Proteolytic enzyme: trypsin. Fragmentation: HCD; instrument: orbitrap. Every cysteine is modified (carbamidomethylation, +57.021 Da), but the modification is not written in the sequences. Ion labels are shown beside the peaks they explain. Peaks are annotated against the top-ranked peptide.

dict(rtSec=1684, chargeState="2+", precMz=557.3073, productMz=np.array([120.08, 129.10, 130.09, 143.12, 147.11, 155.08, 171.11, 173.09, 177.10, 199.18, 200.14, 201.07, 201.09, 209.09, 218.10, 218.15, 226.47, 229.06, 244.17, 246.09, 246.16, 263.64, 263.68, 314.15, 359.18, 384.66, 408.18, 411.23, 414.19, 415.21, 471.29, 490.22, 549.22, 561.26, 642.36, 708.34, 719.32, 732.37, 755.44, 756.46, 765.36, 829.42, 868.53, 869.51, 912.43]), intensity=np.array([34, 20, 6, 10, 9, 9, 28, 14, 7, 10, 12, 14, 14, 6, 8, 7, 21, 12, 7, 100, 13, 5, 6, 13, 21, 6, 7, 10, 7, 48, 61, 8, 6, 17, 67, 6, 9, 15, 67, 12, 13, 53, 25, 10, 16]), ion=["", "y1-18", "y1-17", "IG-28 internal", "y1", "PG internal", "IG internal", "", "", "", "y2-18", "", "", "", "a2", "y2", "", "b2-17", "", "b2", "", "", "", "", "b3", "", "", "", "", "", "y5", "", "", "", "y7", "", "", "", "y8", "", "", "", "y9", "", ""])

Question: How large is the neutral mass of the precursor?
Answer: The calculation (m/z − 1.00728) × 2 returns 1112.600 Da.

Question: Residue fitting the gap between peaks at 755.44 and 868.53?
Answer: The residue mass of leucine or isoleucine (L/I) is 113.08, which matches the gap of 113.09.

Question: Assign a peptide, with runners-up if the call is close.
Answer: MNIIGNPGVAK
How sure: high

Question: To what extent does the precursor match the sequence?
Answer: The m/z calculates to 557.3079, so the error is -1.0 ppm.

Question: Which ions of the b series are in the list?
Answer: b2 and b3.